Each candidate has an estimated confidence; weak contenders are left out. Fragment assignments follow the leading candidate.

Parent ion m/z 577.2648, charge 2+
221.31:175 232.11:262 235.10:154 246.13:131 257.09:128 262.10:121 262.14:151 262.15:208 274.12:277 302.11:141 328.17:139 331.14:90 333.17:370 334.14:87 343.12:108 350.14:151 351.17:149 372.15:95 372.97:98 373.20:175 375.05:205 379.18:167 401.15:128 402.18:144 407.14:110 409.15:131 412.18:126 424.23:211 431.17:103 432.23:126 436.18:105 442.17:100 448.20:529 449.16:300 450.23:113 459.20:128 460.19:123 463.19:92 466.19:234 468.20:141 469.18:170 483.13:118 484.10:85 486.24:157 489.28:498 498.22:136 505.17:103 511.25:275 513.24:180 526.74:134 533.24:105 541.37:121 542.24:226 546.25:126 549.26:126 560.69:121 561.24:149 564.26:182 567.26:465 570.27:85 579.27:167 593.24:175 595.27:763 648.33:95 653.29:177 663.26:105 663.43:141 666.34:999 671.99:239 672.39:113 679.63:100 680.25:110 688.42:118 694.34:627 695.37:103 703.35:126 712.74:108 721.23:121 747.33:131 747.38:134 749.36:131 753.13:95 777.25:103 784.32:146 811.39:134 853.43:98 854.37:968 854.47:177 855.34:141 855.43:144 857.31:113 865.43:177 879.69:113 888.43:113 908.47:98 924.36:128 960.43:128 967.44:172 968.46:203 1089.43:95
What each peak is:
- 262.14: y2
- 333.17: y3
- 448.20: y4
- 595.27: y5
- 694.34: y6
- 854.37: y7
- 967.44: y8
- 460.19: b4
- 431.17: y4-NH3
- 533.24: y9-NH3^2+
- 442.17: b4-H2O
- 334.14: int FDA
Likeliest peptide: ADLC(+57.02)VFDADK (0.99)
Elemental formula: C49H76N12O18S
Monoisotopic mass: 1152.5121 Da
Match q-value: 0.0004
Precursor neutral mass: 1152.515 Da
Order not shown by the fragments: A1-D2, D9-K10

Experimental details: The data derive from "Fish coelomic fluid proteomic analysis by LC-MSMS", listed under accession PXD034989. Proteins were subjected to digestion with trypsin. Source instrument: timsTOF Pro.